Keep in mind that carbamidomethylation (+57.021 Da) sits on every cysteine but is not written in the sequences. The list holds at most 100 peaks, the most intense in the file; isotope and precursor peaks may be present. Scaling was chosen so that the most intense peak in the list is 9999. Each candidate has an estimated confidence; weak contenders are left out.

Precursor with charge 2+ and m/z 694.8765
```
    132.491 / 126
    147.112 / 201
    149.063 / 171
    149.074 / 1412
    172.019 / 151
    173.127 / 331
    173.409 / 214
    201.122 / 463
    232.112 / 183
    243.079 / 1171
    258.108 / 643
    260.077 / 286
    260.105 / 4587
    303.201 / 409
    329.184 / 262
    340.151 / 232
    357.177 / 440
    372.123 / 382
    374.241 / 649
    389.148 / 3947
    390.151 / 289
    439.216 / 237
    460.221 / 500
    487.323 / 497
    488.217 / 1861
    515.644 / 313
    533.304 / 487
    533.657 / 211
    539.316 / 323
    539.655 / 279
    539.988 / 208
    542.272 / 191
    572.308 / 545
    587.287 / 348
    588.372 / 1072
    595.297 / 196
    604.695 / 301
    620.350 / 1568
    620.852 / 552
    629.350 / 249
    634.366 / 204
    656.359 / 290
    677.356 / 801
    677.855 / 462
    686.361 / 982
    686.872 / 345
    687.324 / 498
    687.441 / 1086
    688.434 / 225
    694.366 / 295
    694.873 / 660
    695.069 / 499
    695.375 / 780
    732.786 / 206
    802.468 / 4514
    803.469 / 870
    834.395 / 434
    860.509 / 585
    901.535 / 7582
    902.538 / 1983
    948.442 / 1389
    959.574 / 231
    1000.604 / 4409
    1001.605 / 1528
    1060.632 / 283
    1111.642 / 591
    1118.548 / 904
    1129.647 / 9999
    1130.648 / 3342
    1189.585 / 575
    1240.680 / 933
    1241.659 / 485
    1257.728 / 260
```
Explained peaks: {"147.112": "y1", "303.201": "y3", "374.241": "y4", "487.323": "y5", "588.372": "y6", "687.441": "y7", "802.468": "y8", "901.535": "y9", "1000.604": "y10", "1129.647": "y11", "629.350": "y12 2+", "260.105": "b2", "389.148": "b3", "488.217": "b4", "587.287": "b5", "1111.642": "y11-H2O", "1240.680": "y12-NH3", "620.350": "y12-H2O 2+", "243.079": "b2-NH3", "372.123": "b3-NH3", "232.112": "a2", "460.221": "a4", "686.361": "prec-NH3 2+", "694.873": "prec 2+", "173.127": "VT-CO internal", "201.122": "VT internal", "258.108": "QE internal", "357.177": "QEV internal", "390.151": "b3 isotope", "620.852": "y12-H2O 2+ isotope", "695.375": "prec 2+ isotope", "803.469": "y8 isotope", "902.538": "y9 isotope", "1001.605": "y10 isotope", "1130.648": "y11 isotope"}
Assignment: MQEVVDVTIAGVK
Confidence: 99%
Competing matches: -
Monoisotopic mass: 1387.7381 Da
Error: +0.2 ppm
Explained intensity: 80%
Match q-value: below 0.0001
Protein: Putative formate dehydrogenase (FEAC_13830, A0A0D8FUU6)
Protein's organism: Ferrimicrobium acidiphilum

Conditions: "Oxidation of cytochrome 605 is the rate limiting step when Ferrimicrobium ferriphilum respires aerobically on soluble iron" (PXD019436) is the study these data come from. The biological material was derived from Ferrimicrobium acidiphilum DSM 19497. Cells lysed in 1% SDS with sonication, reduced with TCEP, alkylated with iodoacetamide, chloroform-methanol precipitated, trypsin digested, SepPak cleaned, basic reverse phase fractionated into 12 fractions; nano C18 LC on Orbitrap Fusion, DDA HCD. Conditions of this sample: strain: DSM 19497; material: cells. Enzyme used for proteolysis: trypsin. MS/MS on Orbitrap Fusion, fragmentation by HCD.